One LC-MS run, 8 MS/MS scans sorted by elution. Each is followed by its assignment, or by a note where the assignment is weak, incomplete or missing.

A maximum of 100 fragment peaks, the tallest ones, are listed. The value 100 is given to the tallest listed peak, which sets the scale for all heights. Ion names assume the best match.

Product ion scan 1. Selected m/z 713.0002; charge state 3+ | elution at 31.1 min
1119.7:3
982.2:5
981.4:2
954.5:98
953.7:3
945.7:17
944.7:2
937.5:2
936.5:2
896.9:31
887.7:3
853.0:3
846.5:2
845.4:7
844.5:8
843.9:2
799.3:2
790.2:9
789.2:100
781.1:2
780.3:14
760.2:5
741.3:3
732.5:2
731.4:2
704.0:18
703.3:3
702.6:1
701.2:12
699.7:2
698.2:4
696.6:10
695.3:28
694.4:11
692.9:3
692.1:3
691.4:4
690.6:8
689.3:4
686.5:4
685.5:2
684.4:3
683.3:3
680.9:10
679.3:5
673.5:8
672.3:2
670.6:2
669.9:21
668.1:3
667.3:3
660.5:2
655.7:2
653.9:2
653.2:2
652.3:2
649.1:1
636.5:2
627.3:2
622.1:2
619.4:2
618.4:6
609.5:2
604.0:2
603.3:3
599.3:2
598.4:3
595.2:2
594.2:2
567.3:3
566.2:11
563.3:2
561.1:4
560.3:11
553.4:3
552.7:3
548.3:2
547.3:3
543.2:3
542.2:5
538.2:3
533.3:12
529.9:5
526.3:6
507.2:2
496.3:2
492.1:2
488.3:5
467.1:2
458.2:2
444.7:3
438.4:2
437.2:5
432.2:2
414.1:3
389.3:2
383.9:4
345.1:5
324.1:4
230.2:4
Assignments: y5 (547.3); y6 (618.4); y10 (1119.7); y13++ (696.6); y15++ (789.2); y16++ (853.0); y17++ (896.9); b2 (230.2); b3 (345.1); b4 (432.2); b5-H2O (542.2); b13-H2O++ (694.4); b5 or y10++ (560.3); y15-H2O++ or y15-NH3++ (780.3); y6 iso1 (619.4)
Leading candidate: TQDSQPSSADHHNLAGLSDR selected as M+1 [probable, 95%]

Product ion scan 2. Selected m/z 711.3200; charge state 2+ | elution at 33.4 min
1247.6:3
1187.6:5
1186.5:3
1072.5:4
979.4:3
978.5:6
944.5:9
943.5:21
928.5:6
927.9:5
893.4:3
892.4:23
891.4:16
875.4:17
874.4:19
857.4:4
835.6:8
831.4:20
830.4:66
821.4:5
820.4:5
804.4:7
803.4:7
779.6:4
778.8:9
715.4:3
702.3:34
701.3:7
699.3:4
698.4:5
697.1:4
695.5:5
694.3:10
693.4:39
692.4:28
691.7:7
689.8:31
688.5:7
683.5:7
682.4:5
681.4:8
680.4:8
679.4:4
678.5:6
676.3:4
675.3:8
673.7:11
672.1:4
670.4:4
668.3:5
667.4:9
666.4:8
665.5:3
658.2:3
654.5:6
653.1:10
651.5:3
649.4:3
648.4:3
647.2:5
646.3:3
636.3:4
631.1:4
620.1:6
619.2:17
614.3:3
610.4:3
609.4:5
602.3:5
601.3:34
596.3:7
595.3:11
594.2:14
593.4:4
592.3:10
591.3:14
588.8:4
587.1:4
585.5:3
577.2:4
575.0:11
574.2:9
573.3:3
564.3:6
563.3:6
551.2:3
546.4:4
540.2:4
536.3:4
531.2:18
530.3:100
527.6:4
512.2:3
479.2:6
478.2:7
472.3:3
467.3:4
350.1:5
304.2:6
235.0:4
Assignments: y2 (304.2); y4 (530.3); y5 (601.3); y6 (715.4); y7 (830.4); y8 (943.5); y9 (1072.5); y10 (1187.6); y10++ (594.2); b2 (235.0); b3 (350.1); b5 (592.3); b7 (821.4); b8 (892.4); b11 (1247.6); b5-H2O (574.2); b7-H2O (803.4); b8-H2O (874.4); a5 (564.3); p-H2O++ (702.3); y4 iso1 (531.2); b5 iso1 (593.4); y5 iso1 (602.3); y7 iso1 (831.4); b8 iso1 (893.4); y8 iso1 (944.5)
Leading candidate: AYDQ(deam)IDNAPEER [favoured, 80%]; or AYDQIDN(deam)APEER [outside chance, 10%]; or AYDQIDNAPEER selected as M+1 [outside chance, 5%]

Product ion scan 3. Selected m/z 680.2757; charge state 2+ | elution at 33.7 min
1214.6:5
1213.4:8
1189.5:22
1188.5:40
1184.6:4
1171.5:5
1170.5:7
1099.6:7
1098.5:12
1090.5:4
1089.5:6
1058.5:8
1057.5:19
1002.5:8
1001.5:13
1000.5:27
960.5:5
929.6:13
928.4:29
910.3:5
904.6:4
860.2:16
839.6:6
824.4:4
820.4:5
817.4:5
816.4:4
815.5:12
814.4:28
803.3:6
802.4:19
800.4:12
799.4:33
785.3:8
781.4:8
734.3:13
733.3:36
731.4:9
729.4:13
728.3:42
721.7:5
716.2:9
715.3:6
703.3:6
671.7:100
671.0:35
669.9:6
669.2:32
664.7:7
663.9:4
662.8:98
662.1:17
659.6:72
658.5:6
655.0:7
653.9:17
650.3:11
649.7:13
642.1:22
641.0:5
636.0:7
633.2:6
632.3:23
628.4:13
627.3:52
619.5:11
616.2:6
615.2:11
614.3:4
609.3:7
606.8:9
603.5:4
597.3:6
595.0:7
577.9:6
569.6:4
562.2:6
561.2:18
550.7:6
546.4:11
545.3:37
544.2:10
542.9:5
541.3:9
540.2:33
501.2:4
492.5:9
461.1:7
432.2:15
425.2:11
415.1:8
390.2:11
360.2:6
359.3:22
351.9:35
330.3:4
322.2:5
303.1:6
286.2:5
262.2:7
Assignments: y2 (262.2); y3 (425.2); y4 (540.2); y5 (627.3); y6 (728.3); y7 (799.4); y8 (928.4); y9 (1057.5); y10 (1188.5); b2 (303.1); b3 (432.2); b4 (561.2); b5 (632.3); b6 (733.3); b7 (820.4); b9 (1098.5); b10 (1213.4); y5-H2O (609.3); y10-H2O (1170.5); b2-NH3 (286.2); b3-NH3 (415.1); b4-NH3 (544.2); b5-H2O (614.3); b5-NH3 (615.2); b6-H2O (715.3); b6-NH3 (716.2); b7-H2O (802.4); p-H2O++ (671.7); y4 iso1 (541.3); b4 iso1 (562.2); y5 iso1 (628.4); b5 iso1 (633.2); y6 iso1 (729.4); b6 iso1 (734.3); y7 iso1 (800.4); y8 iso1 (929.6); y9 iso1 (1058.5); b9 iso1 (1099.6); y10 iso1 (1189.5); b10 iso1 (1214.6)
Leading candidate: (carb)-QMEEATSDYDK [probable, 90%]

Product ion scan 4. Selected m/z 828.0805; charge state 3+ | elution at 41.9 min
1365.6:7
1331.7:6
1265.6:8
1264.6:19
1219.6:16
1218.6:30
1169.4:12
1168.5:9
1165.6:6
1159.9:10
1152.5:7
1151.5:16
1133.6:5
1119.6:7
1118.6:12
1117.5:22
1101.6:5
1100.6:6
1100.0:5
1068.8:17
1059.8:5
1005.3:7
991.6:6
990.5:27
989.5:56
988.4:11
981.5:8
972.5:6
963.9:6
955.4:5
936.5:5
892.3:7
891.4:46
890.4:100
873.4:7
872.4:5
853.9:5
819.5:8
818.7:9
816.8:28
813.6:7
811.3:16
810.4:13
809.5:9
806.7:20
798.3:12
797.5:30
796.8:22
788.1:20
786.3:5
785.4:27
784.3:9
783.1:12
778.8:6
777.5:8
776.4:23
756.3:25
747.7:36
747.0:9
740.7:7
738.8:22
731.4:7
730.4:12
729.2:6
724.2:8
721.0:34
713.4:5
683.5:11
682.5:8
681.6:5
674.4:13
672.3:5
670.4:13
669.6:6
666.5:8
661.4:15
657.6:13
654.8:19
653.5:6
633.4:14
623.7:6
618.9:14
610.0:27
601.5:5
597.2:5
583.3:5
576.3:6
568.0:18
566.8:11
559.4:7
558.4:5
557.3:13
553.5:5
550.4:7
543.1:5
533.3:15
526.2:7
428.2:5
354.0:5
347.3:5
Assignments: y3 (347.3); y5 (533.3); y6 (661.4); y7 (776.4); y8 (890.4); y9 (989.5); y10 (1117.5); y11 (1218.6); y11++ (610.0); y12 (1331.7); y12++ (666.5); y14++ (813.6); b4 (428.2); b5 (557.3); b6 (672.3); b9 (988.4); b10 (1151.5); b10++ (576.3); b11 (1264.6); b12 (1365.6); b12++ (683.5); b14++ (796.8); b15++ (853.9); b21++ (1168.5); y8-H2O (872.4); y8-NH3 (873.4); y9-NH3 (972.5); b12-H2O++ (674.4); b14-H2O++ (788.1); y13++ or b13++ (747.7); b5 iso1 (558.4); y7 iso1 (777.5); y8 iso1 (891.4); y9 iso1 (990.5); y10 iso1 (1118.6); b10 iso1 (1152.5); y11 iso1 (1219.6); b11 iso1 (1265.6)
Leading candidate: VTKVEN(deam)GQMYITQVNDQGETVK [probable, 90%]

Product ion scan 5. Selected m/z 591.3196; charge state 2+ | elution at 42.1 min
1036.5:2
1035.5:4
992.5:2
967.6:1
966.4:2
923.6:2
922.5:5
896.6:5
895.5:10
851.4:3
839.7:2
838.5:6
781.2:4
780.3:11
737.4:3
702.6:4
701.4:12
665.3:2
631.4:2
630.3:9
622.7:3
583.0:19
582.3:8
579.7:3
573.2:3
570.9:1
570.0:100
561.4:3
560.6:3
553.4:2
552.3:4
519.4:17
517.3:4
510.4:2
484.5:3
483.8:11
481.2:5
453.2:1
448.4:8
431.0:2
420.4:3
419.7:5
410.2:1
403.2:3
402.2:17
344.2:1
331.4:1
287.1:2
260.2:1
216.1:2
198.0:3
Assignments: y2 (260.2); y4 (402.2); y5 (517.3); y6 (630.3); y7 (701.4); y8 (838.5); y8++ (419.7); y9 (895.5); y9++ (448.4); y10 (966.4); y10++ (483.8); y11++ (519.4); b2 (216.1); b3 (287.1); b5 (481.2); b6 (552.3); b7 (665.3); b8 (780.3); b9 (851.4); b10 (922.5); b11 (1035.5); b2-H2O (198.0); p-H2O++ (582.3); p-NH3++ (583.0); y4 iso1 (403.2); b6 iso1 (553.4); y6 iso1 (631.4); b8 iso1 (781.2); y9 iso1 (896.6); b10 iso1 (923.6); y10 iso1 (967.6); b11 iso1 (1036.5)
Leading candidate: (carb)-TAAGHALDAALK [probable, 85%]; or something unlisted [outside chance, 15%]

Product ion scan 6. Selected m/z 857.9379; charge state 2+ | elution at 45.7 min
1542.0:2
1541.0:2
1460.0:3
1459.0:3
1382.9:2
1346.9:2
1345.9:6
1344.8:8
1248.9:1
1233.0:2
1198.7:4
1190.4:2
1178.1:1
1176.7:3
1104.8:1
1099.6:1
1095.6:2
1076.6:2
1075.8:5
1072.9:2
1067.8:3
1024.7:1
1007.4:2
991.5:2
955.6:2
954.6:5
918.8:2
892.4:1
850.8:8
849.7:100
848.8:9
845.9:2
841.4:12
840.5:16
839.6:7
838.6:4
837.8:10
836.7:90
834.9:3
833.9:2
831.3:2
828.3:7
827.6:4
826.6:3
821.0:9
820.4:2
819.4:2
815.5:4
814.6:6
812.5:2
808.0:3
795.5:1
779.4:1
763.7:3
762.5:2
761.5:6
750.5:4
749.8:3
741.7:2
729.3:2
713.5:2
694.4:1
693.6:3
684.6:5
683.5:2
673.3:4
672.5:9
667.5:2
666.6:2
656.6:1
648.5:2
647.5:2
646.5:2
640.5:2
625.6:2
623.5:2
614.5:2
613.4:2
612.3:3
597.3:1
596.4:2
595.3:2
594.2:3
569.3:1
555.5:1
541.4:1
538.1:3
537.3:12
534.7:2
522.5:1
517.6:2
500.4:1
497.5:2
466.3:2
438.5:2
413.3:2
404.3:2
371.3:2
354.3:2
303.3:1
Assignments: y4 (404.3); y7 (761.5); y10 (1075.8); y11 (1176.7); y13 (1344.8); y15++ (808.0); b3 (371.3); b6 (640.5); b9 (954.6); b11 (1198.7); b6-NH3 (623.5); a6 (612.3); p-H2O++ (848.8); y7 iso1 (762.5); b9 iso1 (955.6); y10 iso1 (1076.6); y13 iso1 (1345.9)
Leading candidate: (carb)-GRNPATGQEIMIAASR [probable, 85%]; or something unlisted [outside chance, 15%]

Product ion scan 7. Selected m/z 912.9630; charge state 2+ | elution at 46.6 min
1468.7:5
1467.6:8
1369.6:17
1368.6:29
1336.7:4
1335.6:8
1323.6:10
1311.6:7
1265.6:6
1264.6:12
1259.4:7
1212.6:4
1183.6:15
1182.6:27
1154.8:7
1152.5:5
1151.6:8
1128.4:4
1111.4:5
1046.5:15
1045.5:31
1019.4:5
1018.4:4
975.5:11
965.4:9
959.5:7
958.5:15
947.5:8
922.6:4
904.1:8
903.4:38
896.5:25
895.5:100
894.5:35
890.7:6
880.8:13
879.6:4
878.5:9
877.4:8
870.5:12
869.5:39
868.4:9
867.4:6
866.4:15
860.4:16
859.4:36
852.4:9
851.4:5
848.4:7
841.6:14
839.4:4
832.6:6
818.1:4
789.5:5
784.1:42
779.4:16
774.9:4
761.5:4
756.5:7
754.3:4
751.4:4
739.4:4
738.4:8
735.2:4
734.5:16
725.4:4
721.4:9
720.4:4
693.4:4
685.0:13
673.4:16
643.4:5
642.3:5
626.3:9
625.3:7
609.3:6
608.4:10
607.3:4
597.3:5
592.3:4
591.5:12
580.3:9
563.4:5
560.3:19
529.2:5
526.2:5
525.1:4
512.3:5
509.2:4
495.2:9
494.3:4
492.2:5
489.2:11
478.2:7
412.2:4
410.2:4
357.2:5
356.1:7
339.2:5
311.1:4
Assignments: y5 (489.2); y6 (560.3); y7 (673.4); y8 (859.4); y9 (958.5); y10 (1045.5); y11 (1182.6); y12 (1311.6); y13 (1368.6); y13++ (685.0); y14 (1467.6); y14++ (734.5); y15++ (784.1); y16++ (841.6); y17++ (877.4); b4 (357.2); b7 (642.3); b8 (779.4); b9 (866.4); b10 (965.4); b11 (1151.6); b12 (1264.6); b13 (1335.6); b4-H2O (339.2); b6-H2O (495.2); b8-H2O (761.5); b9-H2O (848.4); b10-H2O (947.5); a8 (751.4); p-H2O++ (903.4); y8 iso1 (860.4); b9 iso1 (867.4); y9 iso1 (959.5); y10 iso1 (1046.5); b11 iso1 (1152.5); y11 iso1 (1183.6); b12 iso1 (1265.6); b13 iso1 (1336.7); y13 iso1 (1369.6); y14 iso1 (1468.7)
Leading candidate: AADVVGEHSVWLAGAGER selected as M+1 [secure, 99%]

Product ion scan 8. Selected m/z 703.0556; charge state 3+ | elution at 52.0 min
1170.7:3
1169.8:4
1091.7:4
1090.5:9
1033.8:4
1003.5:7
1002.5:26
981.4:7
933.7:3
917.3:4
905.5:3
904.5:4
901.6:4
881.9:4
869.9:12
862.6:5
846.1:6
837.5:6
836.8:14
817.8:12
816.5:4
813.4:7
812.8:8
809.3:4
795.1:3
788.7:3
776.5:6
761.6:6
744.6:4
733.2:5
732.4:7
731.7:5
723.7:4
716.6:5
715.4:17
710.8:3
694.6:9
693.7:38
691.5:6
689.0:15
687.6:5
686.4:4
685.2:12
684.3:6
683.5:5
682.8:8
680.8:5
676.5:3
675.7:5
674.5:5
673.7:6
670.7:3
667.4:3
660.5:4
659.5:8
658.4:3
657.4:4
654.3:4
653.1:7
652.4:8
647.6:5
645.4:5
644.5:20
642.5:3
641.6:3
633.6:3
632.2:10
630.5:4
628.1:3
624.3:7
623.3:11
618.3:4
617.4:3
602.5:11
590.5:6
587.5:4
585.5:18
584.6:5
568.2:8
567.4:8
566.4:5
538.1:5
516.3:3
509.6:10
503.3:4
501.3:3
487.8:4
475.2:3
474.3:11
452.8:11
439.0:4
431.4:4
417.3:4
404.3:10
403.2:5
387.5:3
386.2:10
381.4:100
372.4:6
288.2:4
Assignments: y4 (417.3); y5 (474.3); y6 (587.5); y7 (644.5); y8 (715.4); y9 (862.6); y12 (1090.5); y13++ (602.5); b8 (904.5); b8++ (452.8); b9++ (509.6); b12++ (623.3); b16++ (817.8); y5 iso1 (475.2); y7 iso1 (645.4); y8 iso1 (716.6); y12 iso1 (1091.7)
Leading candidate: (carb)-SNKPHVVVLGGNFAGLGAAQK [favoured, 65%]; or something unlisted [outside chance, 35%]

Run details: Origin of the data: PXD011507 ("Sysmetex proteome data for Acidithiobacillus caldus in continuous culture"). Sample: Acidithiobacillus caldus. Sample conditions: strain: DSM 8584; genome: GCF_000175575.2; setting: axenic continuous culture, 38 °C; medium: Mackintosh basal salt medium with 5 mM potassium tetrathionate, pH 2.0. Peptides were generated by digestion with trypsin. Acquisition: CID on LTQ Orbitrap Elite. Fragments were measured at unit resolution, so match them within 0.5 m/z.